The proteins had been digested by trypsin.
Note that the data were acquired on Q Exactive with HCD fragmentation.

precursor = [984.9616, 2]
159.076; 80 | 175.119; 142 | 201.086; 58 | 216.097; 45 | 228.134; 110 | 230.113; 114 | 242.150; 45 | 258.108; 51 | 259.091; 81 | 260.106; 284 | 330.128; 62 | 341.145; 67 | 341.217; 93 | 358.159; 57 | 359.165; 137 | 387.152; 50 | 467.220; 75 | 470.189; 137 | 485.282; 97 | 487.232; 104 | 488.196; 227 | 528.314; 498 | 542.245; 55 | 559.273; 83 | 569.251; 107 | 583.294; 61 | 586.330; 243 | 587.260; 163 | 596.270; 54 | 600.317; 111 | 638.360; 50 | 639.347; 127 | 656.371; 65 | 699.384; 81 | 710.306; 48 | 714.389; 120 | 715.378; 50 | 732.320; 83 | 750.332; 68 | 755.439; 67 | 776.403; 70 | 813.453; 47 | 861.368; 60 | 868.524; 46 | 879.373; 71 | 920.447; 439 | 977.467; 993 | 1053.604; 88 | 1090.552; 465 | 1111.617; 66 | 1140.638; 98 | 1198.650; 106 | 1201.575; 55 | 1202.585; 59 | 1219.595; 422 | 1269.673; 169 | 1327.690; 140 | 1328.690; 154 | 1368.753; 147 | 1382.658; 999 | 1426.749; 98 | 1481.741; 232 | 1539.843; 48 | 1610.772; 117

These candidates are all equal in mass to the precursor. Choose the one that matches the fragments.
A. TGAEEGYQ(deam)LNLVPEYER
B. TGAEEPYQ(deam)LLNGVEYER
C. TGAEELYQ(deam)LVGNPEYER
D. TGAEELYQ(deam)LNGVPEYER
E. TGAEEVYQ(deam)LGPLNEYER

Best fit: E

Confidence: 99%
Peak assignments: 159.076 b2; 175.119 y1; 201.086 AE internal; 228.134 LN internal; 230.113 b3; 258.108 GAE internal; 259.091 EE internal; 330.128 AEE internal; 341.145 b4-H2O; 358.159 EEV internal; 387.152 GAEE internal; 467.220 y3; 470.189 b5-H2O; 488.196 b5; 559.273 a6; 569.251 b6-H2O; 587.260 b6; 596.270 y4; 710.306 y5; 732.320 b7-H2O; 750.332 b7; 861.368 b8-H2O; 879.373 b8; 920.447 y7; 977.467 y8; 1090.552 y9; 1201.575 y10-H2O; 1202.585 y10-NH3; 1219.595 y10; 1382.658 y11; 1481.741 y12; 1610.772 y13